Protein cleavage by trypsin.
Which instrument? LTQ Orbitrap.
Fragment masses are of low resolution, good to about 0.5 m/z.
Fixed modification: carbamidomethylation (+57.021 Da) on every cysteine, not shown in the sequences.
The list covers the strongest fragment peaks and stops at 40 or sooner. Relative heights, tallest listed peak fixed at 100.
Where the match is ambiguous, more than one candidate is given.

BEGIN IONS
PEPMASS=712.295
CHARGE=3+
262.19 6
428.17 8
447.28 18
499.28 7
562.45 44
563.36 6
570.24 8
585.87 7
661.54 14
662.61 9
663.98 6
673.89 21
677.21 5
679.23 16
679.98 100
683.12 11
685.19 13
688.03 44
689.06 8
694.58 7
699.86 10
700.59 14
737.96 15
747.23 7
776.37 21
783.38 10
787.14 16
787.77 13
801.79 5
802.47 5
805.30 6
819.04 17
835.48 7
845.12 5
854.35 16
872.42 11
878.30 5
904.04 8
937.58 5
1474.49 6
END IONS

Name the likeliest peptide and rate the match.
AQEVAADS(+79.97)LS(+79.97)NLDVDGQSR (0.99)

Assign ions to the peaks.
262.19 is y2; 428.17 is b4; 447.28 is y4; 499.28 is b5; 562.45 is y5; 563.36 is y5 13C; 570.24 is b6; 585.87 is y10 2+; 661.54 is y6; 677.21 is y12-H3PO4 2+; 679.98 is precursor-H3PO4 3+; 685.19 is b7; 737.96 is b13 2+; 776.37 is y7; 783.38 is y13 2+; 787.14 is b14 2+; 805.30 is y15-H3PO4 2+; 819.04 is y14 2+; 845.12 is b15 2+; 854.35 is y15 2+; 872.42 is y8-NH3; 904.04 is y16 2+; 937.58 is b17 2+; 1474.49 is b13